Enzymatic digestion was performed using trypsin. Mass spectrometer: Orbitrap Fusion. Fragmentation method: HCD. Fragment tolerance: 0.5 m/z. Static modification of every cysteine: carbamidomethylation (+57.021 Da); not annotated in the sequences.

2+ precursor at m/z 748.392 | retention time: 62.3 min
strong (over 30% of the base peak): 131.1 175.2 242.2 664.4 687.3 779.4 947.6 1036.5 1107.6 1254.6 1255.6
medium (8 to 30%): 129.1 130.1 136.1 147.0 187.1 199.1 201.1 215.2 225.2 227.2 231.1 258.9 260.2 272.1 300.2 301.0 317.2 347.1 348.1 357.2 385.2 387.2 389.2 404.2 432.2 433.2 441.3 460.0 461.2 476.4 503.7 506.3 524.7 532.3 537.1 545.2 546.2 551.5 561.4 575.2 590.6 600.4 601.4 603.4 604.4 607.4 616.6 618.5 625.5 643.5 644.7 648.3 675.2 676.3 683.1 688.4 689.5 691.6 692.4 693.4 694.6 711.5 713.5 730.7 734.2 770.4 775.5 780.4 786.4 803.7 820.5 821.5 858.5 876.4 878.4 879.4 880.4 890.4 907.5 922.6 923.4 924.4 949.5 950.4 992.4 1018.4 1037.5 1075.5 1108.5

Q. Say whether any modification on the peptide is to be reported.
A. No modifications to list.

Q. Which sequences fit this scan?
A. IQFAEQDGTFVLK 0.99

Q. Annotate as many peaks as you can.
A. [(1254.6, "y11+"), (242.2, "b2+"), (1255.6, "y11+ iso1"), (1107.6, "y10+"), (779.4, "y7+"), (1036.5, "y9+"), (664.4, "y6+"), (432.2, "a4+"), (225.2, "b2-NH3+"), (907.5, "y8+"), (260.2, "y2+"), (506.3, "y4+"), (130.1, "y1-NH3+"), (389.2, "b3+"), (129.1, "y1-H2O+"), (1108.5, "y10+ iso1"), (147.0, "y1+"), (1037.5, "y9+ iso1"), (607.4, "y5+"), (780.4, "y7+ iso1")]

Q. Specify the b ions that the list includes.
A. b2 and b3.

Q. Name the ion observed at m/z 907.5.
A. Identity of m/z 907.5: y8+ - the last 8 residues (QDGTFVLK), charge 1+.

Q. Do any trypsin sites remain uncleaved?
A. No missed cleavages.

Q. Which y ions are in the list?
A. y1, y2, y4, y5, y6, y7, y8, y9, y10 and y11.